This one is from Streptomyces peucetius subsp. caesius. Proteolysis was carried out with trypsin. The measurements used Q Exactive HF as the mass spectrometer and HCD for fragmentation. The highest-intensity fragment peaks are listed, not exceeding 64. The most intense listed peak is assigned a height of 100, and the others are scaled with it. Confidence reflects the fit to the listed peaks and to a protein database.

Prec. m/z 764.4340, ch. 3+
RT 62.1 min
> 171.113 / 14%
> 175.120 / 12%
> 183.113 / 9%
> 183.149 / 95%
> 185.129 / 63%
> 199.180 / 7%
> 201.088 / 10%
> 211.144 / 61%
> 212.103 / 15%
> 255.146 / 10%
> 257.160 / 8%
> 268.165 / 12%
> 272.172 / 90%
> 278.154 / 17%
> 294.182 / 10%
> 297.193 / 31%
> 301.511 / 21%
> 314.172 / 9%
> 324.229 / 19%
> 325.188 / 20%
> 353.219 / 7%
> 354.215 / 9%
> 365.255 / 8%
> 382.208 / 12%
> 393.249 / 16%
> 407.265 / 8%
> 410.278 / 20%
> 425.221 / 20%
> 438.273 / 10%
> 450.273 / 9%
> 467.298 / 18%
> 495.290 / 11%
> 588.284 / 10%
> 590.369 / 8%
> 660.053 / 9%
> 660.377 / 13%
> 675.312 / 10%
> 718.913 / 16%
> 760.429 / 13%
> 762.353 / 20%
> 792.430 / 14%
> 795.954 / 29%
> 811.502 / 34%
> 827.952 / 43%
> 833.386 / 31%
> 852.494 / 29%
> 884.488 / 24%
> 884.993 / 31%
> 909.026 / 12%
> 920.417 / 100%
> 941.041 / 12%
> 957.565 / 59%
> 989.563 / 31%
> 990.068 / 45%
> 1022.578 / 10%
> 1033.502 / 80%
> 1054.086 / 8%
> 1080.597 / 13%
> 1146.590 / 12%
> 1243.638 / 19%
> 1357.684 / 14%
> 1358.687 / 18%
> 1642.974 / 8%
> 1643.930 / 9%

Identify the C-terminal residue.
Arginine, written R.

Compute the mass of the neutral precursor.
Neutral mass = 3 × (m/z − 1.00728) = 2290.280 Da.

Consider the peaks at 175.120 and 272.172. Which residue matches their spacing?
The peaks are 97.052 apart, matching proline (P) with residue mass 97.053.

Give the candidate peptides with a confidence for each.
#1 LAEPLLAM(ox)SIRPGDALLLEPR | 99%

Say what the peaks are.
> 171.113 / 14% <?>
> 175.120 / 12% <y1>
> 183.113 / 9% <?>
> 183.149 / 95% <?>
> 185.129 / 63% <b2>
> 199.180 / 7% <?>
> 201.088 / 10% <?>
> 211.144 / 61% <?>
> 212.103 / 15% <?>
> 255.146 / 10% <y2-NH3>
> 257.160 / 8% <?>
> 268.165 / 12% <?>
> 272.172 / 90% <y2>
> 278.154 / 17% <?>
> 294.182 / 10% <?>
> 297.193 / 31% <?>
> 301.511 / 21% <?>
> 314.172 / 9% <b3>
> 324.229 / 19% <int. PLL>
> 325.188 / 20% <?>
> 353.219 / 7% <?>
> 354.215 / 9% <?>
> 365.255 / 8% <?>
> 382.208 / 12% <?>
> 393.249 / 16% <?>
> 407.265 / 8% <?>
> 410.278 / 20% <?>
> 425.221 / 20% <?>
> 438.273 / 10% <?>
> 450.273 / 9% <?>
> 467.298 / 18% <?>
> 495.290 / 11% <?>
> 588.284 / 10% <?>
> 590.369 / 8% <?>
> 660.053 / 9% <?>
> 660.377 / 13% <?>
> 675.312 / 10% <?>
> 718.913 / 16% <y13++>
> 760.429 / 13% <y14-CH4SO++>
> 762.353 / 20% <?>
> 792.430 / 14% <y14++>
> 795.954 / 29% <y15-CH4SO++>
> 811.502 / 34% <y7>
> 827.952 / 43% <y15++>
> 833.386 / 31% <?>
> 852.494 / 29% <y16-CH4SO++>
> 884.488 / 24% <y16++>
> 884.993 / 31% <y16++ isotope>
> 909.026 / 12% <?>
> 920.417 / 100% <?>
> 941.041 / 12% <y17++>
> 957.565 / 59% <y18-CH4SO++>
> 989.563 / 31% <y18++>
> 990.068 / 45% <y18++ isotope>
> 1022.578 / 10% <?>
> 1033.502 / 80% <?>
> 1054.086 / 8% <y19++>
> 1080.597 / 13% <y10>
> 1146.590 / 12% <?>
> 1243.638 / 19% <?>
> 1357.684 / 14% <?>
> 1358.687 / 18% <?>
> 1642.974 / 8% <?>
> 1643.930 / 9% <?>
Probably co-isolated: GIGGPILSASSYFMK (2+, m/z 764.40): b2 171.113, y2 278.154, b5 382.208, y3 425.221, b6 495.290, y4 588.284, y6 762.353, y7 833.386, y8 920.417, y9 1033.502, y10 1146.590, y11 1243.638, y13 1357.684